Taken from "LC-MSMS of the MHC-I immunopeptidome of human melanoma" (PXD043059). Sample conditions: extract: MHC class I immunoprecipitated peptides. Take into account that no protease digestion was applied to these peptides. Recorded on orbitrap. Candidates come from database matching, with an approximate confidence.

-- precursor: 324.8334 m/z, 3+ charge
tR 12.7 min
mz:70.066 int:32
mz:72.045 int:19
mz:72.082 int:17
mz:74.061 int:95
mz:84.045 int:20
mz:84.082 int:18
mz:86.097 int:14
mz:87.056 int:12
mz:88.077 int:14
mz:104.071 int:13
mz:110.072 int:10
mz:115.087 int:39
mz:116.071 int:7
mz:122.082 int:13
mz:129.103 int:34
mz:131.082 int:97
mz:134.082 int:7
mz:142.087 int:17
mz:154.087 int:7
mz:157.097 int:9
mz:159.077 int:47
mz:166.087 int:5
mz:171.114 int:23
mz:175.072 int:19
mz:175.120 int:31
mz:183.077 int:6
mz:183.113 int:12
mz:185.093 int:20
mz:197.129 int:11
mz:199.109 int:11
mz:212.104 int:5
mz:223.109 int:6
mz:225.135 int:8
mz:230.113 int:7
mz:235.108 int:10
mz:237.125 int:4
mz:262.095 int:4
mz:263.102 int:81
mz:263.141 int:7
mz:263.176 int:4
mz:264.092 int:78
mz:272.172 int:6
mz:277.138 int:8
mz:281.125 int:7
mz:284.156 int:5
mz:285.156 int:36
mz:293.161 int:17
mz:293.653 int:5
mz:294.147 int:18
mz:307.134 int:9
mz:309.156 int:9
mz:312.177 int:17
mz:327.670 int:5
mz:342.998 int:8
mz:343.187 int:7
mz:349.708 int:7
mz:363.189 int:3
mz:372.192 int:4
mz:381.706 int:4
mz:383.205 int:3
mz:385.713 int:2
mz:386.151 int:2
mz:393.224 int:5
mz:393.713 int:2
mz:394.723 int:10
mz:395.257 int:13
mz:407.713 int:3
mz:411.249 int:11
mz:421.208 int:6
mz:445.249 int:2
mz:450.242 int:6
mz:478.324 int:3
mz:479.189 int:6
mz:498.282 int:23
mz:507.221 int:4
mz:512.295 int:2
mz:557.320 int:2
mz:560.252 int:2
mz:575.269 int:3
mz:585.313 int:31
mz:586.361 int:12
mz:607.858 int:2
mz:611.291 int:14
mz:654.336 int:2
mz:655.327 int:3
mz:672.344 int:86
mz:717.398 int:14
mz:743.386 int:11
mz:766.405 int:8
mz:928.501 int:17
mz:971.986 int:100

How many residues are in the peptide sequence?
Length: 10 residues.

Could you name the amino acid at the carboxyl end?
Arginine (R)

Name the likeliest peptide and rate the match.
SAAASSSVHR, probability 0.99

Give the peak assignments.
  72.082 imm. V
  110.072 imm. H
  131.082 a2
  159.077 b2
  175.120 y1
  212.104 b3-18
  230.113 b3
  284.156 y5-18^2
  293.161 y5^2
  312.177 y2
  327.670 y6-18^2
  363.189 y7-18^2
  372.192 y7^2
  407.713 y8^2
  411.249 y3
  498.282 y4
  585.313 y5
  654.336 y6-18
  655.327 y6-17
  672.344 y6
  743.386 y7

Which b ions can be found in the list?
b2 and b3.